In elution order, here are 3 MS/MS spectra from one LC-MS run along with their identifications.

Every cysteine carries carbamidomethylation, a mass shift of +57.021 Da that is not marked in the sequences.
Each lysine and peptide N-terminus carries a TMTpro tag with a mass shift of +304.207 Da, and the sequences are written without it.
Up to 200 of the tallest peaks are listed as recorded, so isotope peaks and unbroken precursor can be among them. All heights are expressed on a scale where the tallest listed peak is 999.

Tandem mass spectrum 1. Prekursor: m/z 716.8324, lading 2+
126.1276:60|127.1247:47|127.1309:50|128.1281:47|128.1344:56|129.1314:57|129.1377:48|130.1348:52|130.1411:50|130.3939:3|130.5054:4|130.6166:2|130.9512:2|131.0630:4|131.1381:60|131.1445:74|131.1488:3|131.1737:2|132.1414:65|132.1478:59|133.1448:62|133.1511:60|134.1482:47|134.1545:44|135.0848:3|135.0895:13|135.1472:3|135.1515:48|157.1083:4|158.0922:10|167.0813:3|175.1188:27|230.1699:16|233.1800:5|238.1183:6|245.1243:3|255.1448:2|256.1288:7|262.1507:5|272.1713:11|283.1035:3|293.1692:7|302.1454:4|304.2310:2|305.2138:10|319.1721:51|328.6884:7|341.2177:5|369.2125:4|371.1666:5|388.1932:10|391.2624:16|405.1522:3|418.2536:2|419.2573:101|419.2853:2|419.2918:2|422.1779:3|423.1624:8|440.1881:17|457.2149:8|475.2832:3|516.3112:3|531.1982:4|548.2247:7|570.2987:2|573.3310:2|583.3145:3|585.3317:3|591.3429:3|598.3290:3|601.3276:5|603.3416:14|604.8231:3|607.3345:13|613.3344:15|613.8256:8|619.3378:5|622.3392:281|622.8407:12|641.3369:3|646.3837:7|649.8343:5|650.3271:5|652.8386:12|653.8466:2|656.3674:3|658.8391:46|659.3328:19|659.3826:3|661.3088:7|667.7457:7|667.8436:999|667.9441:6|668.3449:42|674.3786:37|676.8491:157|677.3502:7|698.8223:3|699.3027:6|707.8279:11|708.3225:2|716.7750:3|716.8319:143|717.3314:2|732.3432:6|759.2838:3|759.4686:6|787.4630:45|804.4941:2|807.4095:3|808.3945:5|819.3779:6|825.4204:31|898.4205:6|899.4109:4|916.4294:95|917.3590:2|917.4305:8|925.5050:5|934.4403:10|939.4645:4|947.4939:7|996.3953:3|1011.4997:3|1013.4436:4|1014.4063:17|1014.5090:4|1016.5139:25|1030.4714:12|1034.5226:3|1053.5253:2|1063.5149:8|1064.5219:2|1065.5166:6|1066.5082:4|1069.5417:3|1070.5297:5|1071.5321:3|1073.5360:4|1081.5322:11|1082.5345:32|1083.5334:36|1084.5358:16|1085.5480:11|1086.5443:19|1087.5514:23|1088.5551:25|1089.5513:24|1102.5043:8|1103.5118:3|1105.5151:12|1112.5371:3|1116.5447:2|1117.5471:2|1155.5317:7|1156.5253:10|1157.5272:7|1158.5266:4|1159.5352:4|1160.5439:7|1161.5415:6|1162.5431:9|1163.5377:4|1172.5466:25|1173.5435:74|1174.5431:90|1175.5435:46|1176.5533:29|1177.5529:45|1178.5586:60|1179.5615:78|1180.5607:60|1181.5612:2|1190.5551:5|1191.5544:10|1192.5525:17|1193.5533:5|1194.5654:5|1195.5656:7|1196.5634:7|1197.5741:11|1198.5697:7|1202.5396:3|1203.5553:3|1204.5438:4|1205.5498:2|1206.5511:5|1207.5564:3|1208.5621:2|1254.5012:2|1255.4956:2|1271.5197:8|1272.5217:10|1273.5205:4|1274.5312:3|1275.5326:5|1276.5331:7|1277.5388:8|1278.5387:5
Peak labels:
- 175.12: y1 +R
- 262.15: y2 +S
- 319.17: y3 +G
- 759.28: y6 +LCS[Phospho]
- 917.36: y8 +SA
- 1014.41: y9 +P
- 419.26: b1 +N
- 516.31: b2 +P
- 603.34: b3 +S
- 674.38: b4 +A
- 787.46: b5 +L
- 947.49: b6 +C
- 157.11: y1-H2O
- 158.09: y1-NH3
- 245.12: y2-NH3
- 302.15: y3-NH3
- 388.19: y4-H3PO4
- 548.22: y5-H3PO4
- 661.31: y6-H3PO4
- 732.34: y7-H3PO4
- 819.38: y8-H3PO4
- 916.43: y9-H3PO4
- 996.40: y9-H2O
- 585.33: b3-H2O
- 656.37: b4-H2O
- 1016.51: b7-H3PO4
- 1073.54: b8-H3PO4
- 391.26: a1
- 646.38: a4
- 759.47: a5
- 667.84: prec-H3PO4^2+
- 707.83: prec-H2O^2+
- 716.83: prec^2+
- 238.12: internal PSA-H2O
- 256.13: internal PSA
- 369.21: internal PSAL
- 305.21: whole tag
- 126.13: reporter
- 127.12: reporter
- 127.13: reporter
- 128.13: reporter
- 128.13: reporter
- 129.13: reporter
- 129.14: reporter
- 130.13: reporter
- 130.14: reporter
- 131.14: reporter
- 131.14: reporter
- 131.15: reporter
- 132.14: reporter
- 132.15: reporter
- 133.14: reporter
- 133.15: reporter
- 134.15: reporter
- 134.15: reporter
- 135.15: reporter
- 135.15: reporter
- 668.34: prec-H3PO4^2+ 13C
- 717.33: prec^2+ 13C
- 917.43: y9-H3PO4 13C
Assignment: NPSALCS[Phospho]GSR
Est. probability: 98%
PTMs: phosphorylation on S7 | Formula: C48[13C]7H95N16[15N]2O22PS | Precursor mass error: +0.0 ppm | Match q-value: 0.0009 | Species: Homo sapiens

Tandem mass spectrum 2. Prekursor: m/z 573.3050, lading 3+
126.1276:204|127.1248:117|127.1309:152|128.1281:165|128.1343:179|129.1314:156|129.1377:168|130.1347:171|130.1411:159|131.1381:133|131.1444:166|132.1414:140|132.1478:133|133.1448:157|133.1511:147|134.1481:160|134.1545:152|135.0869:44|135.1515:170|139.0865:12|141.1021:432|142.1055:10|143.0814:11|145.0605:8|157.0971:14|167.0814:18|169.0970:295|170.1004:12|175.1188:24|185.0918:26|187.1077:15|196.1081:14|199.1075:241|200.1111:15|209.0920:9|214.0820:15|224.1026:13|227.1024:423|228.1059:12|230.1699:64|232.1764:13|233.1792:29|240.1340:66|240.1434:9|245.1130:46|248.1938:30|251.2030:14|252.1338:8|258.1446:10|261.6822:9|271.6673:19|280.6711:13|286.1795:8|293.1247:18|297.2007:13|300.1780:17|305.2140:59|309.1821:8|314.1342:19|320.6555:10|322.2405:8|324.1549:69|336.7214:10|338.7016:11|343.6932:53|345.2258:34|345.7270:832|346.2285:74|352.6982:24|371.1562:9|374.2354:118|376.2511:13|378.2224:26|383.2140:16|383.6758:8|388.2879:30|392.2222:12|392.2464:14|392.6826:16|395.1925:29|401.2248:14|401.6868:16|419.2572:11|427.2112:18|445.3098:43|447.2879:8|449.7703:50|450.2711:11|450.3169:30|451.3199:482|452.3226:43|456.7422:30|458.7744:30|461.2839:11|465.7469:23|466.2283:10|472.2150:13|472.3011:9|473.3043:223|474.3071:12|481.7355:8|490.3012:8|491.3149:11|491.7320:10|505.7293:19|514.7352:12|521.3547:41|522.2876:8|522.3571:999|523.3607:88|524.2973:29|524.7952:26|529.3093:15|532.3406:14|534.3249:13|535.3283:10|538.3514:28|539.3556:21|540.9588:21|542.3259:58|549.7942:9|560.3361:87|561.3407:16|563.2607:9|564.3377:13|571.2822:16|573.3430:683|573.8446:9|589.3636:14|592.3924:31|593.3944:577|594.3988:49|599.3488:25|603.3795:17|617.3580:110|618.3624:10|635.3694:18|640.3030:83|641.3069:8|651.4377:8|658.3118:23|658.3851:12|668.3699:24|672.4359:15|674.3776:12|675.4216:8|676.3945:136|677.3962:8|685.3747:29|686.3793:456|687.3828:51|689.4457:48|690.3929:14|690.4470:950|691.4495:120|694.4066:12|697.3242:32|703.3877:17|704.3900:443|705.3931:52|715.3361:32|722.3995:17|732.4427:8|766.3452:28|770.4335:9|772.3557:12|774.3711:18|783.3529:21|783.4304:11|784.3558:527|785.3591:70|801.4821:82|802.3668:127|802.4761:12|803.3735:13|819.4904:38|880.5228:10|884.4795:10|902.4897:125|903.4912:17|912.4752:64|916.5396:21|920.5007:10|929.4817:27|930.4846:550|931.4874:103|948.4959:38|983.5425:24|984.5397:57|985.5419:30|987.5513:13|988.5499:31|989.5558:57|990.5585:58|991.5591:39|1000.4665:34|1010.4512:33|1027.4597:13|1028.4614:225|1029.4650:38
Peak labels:
- 451.32: y1 +K
- 522.36: y2 +A
- 261.68: y2^2+
- 593.39: y3 +A
- 297.20: y3^2+
- 690.45: y4 +P
- 345.73: y4^2+
- 819.49: y5 +E
- 916.54: y6 +P
- 458.77: y6^2+
- 383.21: y9^3+ +SGS
- 472.22: b1 +S[Phospho]
- 571.28: b2 +V
- 658.31: b3 +S
- 715.34: b4 +G
- 802.37: b5 +S
- 1028.46: b7 +PE
- 672.44: y4-H2O
- 801.48: y5-H2O
- 449.77: y6-H2O^2+
- 522.29: y8-NH3^2+
- 473.30: b2-H3PO4
- 560.34: b3-H3PO4
- 640.30: b3-H2O
- 617.36: b4-H3PO4
- 697.32: b4-H2O
- 704.39: b5-H3PO4
- 784.36: b5-H2O
- 930.48: b7-H3PO4
- 1010.45: b7-H2O
- 774.37: a5
- 1000.47: a7
- 141.10: internal PA-CO
- 143.08: internal AA
- 145.06: internal SG
- 157.10: internal SP-CO
- 167.08: internal SP-H2O
- 169.10: internal PA
- 185.09: internal SP
- 187.11: internal VS
- 199.11: internal PE-CO
- 209.09: internal PE-H2O
- 227.10: internal PE
- 240.13: internal PAA
- 314.13: internal SPE
- 324.15: internal PEP
- 371.16: internal GSPE
- 395.19: internal PEPA
- 466.23: internal PEPAA
- 305.21: whole tag
- 126.13: reporter
- 127.12: reporter
- 127.13: reporter
- 128.13: reporter
- 128.13: reporter
- 129.13: reporter
- 129.14: reporter
- 130.13: reporter
- 130.14: reporter
- 131.14: reporter
- 131.14: reporter
- 132.14: reporter
- 132.15: reporter
- 133.14: reporter
- 133.15: reporter
- 134.15: reporter
- 134.15: reporter
- 135.15: reporter
- 142.11: internal PA-CO 13C
- 170.10: internal PA 13C
- 200.11: internal PE-CO 13C
- 228.11: internal PE 13C
- 346.23: y4^2+ 13C
- 450.27: y6-H2O^2+ 13C
- 452.32: y1 13C
- 474.31: b2-H3PO4 13C
- 523.36: y2 13C
- 561.34: b3-H3PO4 13C
- 594.40: y3 13C
- 618.36: b4-H3PO4 13C
- 641.31: b3-H2O 13C
- 691.45: y4 13C
- 705.39: b5-H3PO4 13C
- 785.36: b5-H2O 13C
- 803.37: b5 13C
- 931.49: b7-H3PO4 13C
- 1029.47: b7 13C
Assignment: S[Phospho]VSGSPEPAAK
Est. probability: 98%
PTMs: phosphorylation on S1 | Formula: C59[13C]14H123N14[15N]4O26P | Precursor mass error: -0.8 ppm | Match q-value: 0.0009 | Species: Homo sapiens

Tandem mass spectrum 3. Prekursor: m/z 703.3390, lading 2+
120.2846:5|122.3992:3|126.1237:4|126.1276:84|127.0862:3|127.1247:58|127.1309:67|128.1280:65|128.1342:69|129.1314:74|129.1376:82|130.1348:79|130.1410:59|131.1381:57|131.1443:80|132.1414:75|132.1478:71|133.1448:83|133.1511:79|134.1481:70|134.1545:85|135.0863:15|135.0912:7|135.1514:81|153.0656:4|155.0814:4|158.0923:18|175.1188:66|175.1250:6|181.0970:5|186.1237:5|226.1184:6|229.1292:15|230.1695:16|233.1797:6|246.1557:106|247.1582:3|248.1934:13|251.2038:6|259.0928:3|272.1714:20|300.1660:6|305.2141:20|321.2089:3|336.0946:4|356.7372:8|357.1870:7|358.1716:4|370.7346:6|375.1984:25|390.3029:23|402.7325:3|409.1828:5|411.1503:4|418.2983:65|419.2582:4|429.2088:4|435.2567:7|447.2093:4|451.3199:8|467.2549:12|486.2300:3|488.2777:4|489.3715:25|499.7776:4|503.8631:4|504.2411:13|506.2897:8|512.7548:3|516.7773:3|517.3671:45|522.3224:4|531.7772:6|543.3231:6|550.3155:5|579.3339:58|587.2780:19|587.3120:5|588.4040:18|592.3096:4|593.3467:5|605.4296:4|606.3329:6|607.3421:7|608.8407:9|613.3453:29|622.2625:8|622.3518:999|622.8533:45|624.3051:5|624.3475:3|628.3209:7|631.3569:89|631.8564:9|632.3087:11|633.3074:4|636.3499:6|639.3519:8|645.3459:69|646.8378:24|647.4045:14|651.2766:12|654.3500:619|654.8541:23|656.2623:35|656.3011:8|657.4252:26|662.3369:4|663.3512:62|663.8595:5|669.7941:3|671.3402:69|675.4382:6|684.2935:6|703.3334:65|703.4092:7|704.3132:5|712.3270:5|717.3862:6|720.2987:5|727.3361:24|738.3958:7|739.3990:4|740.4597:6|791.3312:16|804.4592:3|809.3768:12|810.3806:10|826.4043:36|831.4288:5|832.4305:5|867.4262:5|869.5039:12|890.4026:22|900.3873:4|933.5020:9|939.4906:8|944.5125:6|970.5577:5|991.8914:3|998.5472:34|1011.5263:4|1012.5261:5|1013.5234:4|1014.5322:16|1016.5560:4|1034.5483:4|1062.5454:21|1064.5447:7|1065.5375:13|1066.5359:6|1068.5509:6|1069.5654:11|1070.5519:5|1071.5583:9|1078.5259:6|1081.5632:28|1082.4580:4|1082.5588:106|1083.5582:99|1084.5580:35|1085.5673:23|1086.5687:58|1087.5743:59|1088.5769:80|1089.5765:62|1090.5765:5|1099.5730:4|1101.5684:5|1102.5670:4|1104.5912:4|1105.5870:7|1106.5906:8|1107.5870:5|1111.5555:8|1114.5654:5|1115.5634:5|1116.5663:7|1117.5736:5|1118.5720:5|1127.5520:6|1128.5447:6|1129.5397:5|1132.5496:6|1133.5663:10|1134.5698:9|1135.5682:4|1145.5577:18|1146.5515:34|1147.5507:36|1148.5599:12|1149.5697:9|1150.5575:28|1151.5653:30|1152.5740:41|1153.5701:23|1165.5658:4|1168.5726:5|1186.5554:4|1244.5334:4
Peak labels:
- 175.12: y1 +R
- 246.16: y2 +A
- 375.20: y3 +E
- 504.24: y4 +E
- 651.28: y5 +M[Oxidation]
- 418.30: b1 +L
- 517.37: b2 +V
- 588.40: b3 +A
- 158.09: y1-NH3
- 229.13: y2-NH3
- 357.19: y3-H2O
- 358.17: y3-NH3
- 486.23: y4-H2O
- 587.28: y5-CH4SO
- 720.30: y6-H3PO4
- 791.33: y7-H3PO4
- 890.40: y8-H3PO4
- 657.43: b4-H3PO4
- 804.46: b5-H3PO4
- 933.50: b6-H3PO4
- 1062.55: b7-H3PO4
- 390.30: a1
- 489.37: a2
- 654.35: prec-H3PO4^2+
- 671.34: prec-CH4SO^2+
- 305.21: whole tag
- 126.12: reporter
- 126.13: reporter
- 127.12: reporter
- 127.13: reporter
- 128.13: reporter
- 128.13: reporter
- 129.13: reporter
- 129.14: reporter
- 130.13: reporter
- 130.14: reporter
- 131.14: reporter
- 131.14: reporter
- 132.14: reporter
- 132.15: reporter
- 133.14: reporter
- 133.15: reporter
- 134.15: reporter
- 134.15: reporter
- 135.15: reporter
- 247.16: y2 13C
- 654.85: prec-H3PO4^2+ 13C
Assignment: LVAS[Phospho]M[Oxidation]EEAR
Est. probability: 99%
PTMs: phosphorylation on S4 and oxidation on M5 | Formula: C49[13C]7H98N13[15N]2O22PS | Precursor mass error: -0.7 ppm | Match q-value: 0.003 | Species: Homo sapiens

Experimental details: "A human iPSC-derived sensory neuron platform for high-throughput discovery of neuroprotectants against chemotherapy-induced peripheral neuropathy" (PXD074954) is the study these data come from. Sample organism: Homo sapiens. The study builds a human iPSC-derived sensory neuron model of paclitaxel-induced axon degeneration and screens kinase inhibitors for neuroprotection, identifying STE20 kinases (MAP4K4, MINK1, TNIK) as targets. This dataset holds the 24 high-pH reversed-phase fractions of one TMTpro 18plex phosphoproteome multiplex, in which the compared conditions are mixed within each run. Sample details: run type: fraction series; extract: Fe-NTA phosphopeptide enrichment; fraction: 2. The sample was digested using trypsin. Measured on Orbitrap Ascend (HCD).